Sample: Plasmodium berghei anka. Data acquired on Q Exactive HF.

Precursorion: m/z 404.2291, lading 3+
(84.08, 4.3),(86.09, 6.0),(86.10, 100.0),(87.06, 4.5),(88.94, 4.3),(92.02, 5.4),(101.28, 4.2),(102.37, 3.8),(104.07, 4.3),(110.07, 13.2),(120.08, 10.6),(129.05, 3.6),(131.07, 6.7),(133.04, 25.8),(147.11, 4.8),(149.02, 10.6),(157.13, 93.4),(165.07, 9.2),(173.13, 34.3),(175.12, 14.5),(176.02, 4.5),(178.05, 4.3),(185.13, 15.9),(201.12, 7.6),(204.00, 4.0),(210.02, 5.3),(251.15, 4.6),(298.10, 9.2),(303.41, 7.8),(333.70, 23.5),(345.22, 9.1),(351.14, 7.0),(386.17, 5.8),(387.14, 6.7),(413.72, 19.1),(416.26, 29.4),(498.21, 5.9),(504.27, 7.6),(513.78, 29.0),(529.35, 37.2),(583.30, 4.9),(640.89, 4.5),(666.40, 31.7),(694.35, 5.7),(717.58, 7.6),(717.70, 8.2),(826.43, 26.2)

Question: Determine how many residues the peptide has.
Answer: It contains 11 residues.

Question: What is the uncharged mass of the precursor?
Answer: It comes to 1209.665 Da, via (m/z − 1.00728) × 3.

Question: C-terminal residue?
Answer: R = arginine.

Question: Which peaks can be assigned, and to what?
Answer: y_1 175.12, y_3 345.22, y_4 416.26, y_5 529.35, y_6 666.40, y_6++ 333.70, y_7 826.43, y_7++ 413.72, y_9++ 513.78, b_2 185.13, a_2 157.13, int IS-CO 173.13, int IS 201.12, int HL 251.15, int C(cam)H 298.10, int SLC(cam)H 498.21, immonium L/I 86.10, immonium H 110.07, immonium C(cam) 133.04

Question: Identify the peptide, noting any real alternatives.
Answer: AISLC(cam)HLAGIR
Reliability: 0.99